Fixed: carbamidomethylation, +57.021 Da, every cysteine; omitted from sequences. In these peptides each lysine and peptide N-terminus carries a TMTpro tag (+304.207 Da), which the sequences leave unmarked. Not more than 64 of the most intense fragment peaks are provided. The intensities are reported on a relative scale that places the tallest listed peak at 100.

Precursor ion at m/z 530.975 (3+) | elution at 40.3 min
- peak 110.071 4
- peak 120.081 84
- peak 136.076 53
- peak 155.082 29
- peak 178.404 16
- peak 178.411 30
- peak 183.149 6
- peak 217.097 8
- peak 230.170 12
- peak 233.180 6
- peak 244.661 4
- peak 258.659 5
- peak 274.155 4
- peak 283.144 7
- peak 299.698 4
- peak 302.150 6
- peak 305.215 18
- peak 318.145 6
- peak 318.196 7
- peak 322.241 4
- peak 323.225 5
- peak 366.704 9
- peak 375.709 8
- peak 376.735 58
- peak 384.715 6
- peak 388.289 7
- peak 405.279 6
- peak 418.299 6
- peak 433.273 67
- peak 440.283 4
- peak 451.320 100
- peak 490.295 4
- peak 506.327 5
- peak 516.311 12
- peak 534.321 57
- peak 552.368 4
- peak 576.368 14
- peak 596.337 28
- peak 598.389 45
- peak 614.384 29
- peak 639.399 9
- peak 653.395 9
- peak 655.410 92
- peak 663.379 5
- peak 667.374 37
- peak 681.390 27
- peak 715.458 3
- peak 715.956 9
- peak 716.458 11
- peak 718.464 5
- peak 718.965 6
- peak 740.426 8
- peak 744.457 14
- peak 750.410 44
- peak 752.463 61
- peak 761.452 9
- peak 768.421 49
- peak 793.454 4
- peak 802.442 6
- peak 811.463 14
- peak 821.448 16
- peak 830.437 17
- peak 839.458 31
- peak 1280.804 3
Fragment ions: 451.32 (y1 +K), 598.39 (y2 +F), 299.70 (y2^2+), 655.41 (y3 +G), 752.46 (y4 +P), 376.74 (y4^2+), 433.27 (b1 +Q), 534.32 (b2 +T), 681.39 (b3 +F), 768.42 (b4 +S), 839.46 (b5 +A), 516.31 (b2-H2O), 663.38 (b3-H2O), 750.41 (b4-H2O), 821.45 (b5-H2O), 405.28 (a1), 506.33 (a2), 653.40 (a3), 740.43 (a4), 811.46 (a5), 155.08 (internal-PG), 302.15 (internal-PGF), 120.08 (imm. F), 305.22 (cleaved tag)
Interpretation: QTFSAPGFK (high)
PTMs: only the fixed ones
Molecular formula: C62[13C]14H117N13[15N]4O19
Monoisotopic mass: 1589.9063 Da
Share of listed intensity explained: 66%
Measured neutral mass: 1589.903 Da

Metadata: The sample was sourced from Homo sapiens. Sample details: strain: HCT116; material: cell lysate; extract: soluble fraction after 48-58 °C heat gradient; multiplexed treatments: water control, O-acetyl-ADP-ribose, ADP-ribose, nicotinamide, NAD, AMP (1 mM each). Digestion enzyme: trypsin. Spectra were acquired by HCD fragmentation; the instrument was Orbitrap Fusion Lumos.